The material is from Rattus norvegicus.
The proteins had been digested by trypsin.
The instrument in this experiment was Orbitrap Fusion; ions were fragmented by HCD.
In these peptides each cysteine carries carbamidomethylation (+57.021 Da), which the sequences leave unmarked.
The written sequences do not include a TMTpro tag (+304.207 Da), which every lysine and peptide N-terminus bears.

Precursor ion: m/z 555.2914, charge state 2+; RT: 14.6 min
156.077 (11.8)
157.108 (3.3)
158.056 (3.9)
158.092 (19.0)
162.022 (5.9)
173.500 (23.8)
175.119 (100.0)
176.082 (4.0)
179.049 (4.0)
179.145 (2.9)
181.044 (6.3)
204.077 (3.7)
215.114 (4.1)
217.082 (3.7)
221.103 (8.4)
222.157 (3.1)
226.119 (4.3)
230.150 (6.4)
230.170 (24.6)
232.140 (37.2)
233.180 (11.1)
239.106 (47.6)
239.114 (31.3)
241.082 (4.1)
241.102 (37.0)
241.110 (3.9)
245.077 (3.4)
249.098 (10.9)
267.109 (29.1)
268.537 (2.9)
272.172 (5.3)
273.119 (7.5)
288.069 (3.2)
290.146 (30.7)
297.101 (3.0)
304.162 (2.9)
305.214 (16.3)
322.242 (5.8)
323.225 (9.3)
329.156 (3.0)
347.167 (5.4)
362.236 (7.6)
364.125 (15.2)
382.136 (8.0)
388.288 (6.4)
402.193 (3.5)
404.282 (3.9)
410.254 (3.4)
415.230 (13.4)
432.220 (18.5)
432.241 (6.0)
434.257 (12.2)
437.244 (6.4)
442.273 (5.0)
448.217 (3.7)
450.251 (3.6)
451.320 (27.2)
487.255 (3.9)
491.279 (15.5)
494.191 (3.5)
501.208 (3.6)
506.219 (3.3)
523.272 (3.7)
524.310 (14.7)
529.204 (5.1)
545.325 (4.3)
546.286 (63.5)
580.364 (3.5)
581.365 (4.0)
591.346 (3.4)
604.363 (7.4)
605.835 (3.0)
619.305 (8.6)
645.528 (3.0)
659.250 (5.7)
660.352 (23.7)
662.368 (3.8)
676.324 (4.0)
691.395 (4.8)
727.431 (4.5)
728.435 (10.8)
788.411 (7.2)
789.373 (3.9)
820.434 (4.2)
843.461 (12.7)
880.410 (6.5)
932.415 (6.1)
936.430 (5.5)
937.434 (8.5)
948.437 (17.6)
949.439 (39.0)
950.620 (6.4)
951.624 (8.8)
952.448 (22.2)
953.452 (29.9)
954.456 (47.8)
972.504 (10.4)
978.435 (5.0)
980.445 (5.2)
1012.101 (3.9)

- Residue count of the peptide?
  7 residues.

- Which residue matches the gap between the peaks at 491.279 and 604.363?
  The residue matching the gap of 113.084 is leucine or isoleucine (L/I), residue mass 113.084.

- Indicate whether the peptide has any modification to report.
  No modification to report.

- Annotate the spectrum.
  157.108 = y1-H2O, 158.092 = y1-NH3, 175.119 = y1, 273.119 = y2-NH3, 290.146 = y2, 305.214 = tag ion, 362.236 = b1, 491.279 = b2, 506.219 = y4, 546.286 = precursor-H2O++, 604.363 = b3, 619.305 = y5, 691.395 = b4, 820.434 = b5

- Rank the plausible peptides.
  * GELSEDR | 95%

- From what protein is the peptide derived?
  UPF2, regulator of nonsense mediated mRNA decay (Upf2, A0ABK0L3P4), residues 396 to 402.

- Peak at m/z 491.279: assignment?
  The identity of the m/z 491.279 peak is b2: the first 2 residues (GE), charge 1+.